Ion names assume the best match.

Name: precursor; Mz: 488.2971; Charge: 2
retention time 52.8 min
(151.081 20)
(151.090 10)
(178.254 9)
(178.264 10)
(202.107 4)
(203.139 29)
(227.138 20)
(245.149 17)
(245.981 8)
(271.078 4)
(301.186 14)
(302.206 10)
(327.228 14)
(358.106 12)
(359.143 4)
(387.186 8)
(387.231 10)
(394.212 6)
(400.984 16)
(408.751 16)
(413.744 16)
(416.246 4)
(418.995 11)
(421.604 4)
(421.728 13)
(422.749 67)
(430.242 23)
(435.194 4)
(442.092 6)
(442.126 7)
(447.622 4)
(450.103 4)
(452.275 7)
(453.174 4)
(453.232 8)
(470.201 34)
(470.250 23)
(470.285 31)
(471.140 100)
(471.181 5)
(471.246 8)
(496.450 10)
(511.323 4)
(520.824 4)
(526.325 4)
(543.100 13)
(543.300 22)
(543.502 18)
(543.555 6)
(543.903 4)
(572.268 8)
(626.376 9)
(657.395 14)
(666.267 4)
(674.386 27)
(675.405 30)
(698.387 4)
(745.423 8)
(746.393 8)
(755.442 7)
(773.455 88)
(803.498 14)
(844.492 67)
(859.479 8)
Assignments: 203.139 is y2; 301.186 is b3; 302.206 is y3; 387.231 is b7++; 413.744 is b8-H2O++; 422.749 is b8++; 511.323 is b5; 674.386 is b6; 675.405 is y6; 755.442 is b7-H2O; 773.455 is b7; 803.498 is y7; 844.492 is b8
Suggested sequence: ATKPLYVAL
Match confidence: 0.99
Chemical formula: C47H78N10O12
Calculated mass: 974.5801 Da
Precursor mass error: -0.4 ppm
Bond coverage: 6 of 8
Neutral mass: 974.580 Da
Order not shown by the fragments: A1-T2, P4-L5

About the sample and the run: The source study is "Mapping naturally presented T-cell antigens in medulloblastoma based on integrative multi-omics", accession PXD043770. The sample derives from Homo sapiens. Sample conditions: material: brain tumor tissue; clinical group: medulloblastoma; extract: HLA class I immunoprecipitation (W6/32). Digestion: none; peptides measured without protease treatment. Run on Orbitrap Fusion Lumos, fragmented with CID.